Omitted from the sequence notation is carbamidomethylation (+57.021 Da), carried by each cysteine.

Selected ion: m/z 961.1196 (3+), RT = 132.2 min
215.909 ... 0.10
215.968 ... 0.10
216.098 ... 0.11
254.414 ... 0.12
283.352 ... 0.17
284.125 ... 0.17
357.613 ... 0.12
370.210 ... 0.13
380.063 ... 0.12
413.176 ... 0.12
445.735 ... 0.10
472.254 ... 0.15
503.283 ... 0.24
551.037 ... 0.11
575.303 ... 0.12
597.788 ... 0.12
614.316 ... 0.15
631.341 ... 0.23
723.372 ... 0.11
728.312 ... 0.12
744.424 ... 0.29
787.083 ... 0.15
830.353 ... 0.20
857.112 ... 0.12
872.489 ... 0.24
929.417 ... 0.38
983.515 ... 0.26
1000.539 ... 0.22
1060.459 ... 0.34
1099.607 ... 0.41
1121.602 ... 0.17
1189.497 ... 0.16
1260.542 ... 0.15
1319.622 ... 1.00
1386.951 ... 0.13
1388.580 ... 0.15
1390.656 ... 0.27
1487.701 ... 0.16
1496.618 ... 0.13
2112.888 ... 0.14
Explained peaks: 503.28 -> y_4+, 631.34 -> y_5+, 744.42 -> y_6+, 872.49 -> y_7+, 1000.54 -> y_8+, 1099.61 -> y_9+, 830.35 -> b_7+, 929.42 -> b_8+, 1060.46 -> b_9+, 1189.50 -> b_10+, 1260.54 -> b_11+, 614.32 -> y_5-NH3+, 983.52 -> y_8-NH3+, 216.10 -> int. SQ, 370.21 -> int. QQL
Candidates, best first:
- GMLHFEDVMEAGSSQYVQQLQDLQK, 90%
Formula: C124H193N33O42S2
Calculated monoisotopic mass: 2880.3422 Da
Error: -1.8 ppm
Bond coverage: 11 of 24
From protein: Medium-chain acyl-CoA ligase ACSF2, mitochondrial (acsf2, A0A8C4DG55)
Taxon: Dicentrarchus labrax
Termini: one end was not made by the enzyme
Stretches of unproven order: G1-D7, G12-Y16, D22-K25

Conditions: Derived from Dicentrarchus labrax. The sample: material: liver; time: 85 days of feeding. Protease used: trypsin. Acquired on Q Exactive.